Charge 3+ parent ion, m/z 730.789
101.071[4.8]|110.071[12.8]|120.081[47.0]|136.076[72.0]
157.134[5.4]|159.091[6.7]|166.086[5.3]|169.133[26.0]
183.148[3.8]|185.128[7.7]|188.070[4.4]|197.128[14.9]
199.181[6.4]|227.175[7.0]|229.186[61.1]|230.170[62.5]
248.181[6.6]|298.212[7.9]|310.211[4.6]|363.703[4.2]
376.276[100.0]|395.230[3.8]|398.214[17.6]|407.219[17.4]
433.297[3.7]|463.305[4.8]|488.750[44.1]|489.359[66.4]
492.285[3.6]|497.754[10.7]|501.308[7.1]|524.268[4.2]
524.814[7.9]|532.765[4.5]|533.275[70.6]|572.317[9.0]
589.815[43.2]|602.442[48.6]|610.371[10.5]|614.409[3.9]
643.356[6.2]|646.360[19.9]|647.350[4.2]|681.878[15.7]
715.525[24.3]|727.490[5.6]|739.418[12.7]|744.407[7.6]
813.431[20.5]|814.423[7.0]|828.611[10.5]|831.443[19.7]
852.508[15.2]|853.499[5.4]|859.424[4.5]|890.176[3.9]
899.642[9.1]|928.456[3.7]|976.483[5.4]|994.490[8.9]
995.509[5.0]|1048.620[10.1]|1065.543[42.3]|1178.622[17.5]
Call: [+229.1629]-NVEATSYALLALLLLK[+229.1629]
Probability: 99%
Mods: a TMT 6/10/11-plex tag on the N-terminus and a TMT 6/10/11-plex tag on K16 | Elemental formula: C97[13C]8H178N20[15N]2O27 | Explained intensity: 50% | Cleavages seen: 13 of 15 | Source protein: Complement C3 (C3, A0A8C0NYP3) | Residues: 1279-1294 | Precursor neutral mass: 2189.345 Da
Peaks accounted for:
y1+	376.28
Imm-Y	136.08
y2+	489.36
cleaved tag	230.17
y3+	602.44
b8+	1065.54
y4+	715.53
b6-H2O+	813.43
b6+	831.44
b9+	1178.62
y5+	828.61
y6+	899.64
b3+	572.32
b7+	994.49
ALL internal	298.21
AL internal	185.13
b5+	744.41
b6-NH3+	814.42
LL internal	227.18
LL-CO internal	199.18
b4+	643.36
AL-CO internal	157.13
b7-H2O+	976.48

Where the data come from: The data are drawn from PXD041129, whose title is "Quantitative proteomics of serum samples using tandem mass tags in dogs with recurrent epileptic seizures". Source species: Canis lupus. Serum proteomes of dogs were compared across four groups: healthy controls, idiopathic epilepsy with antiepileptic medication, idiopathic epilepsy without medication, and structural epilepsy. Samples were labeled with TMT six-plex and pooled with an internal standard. Sample details: material: serum. Proteins were cut into peptides with trypsin. MS/MS acquired on Q Exactive.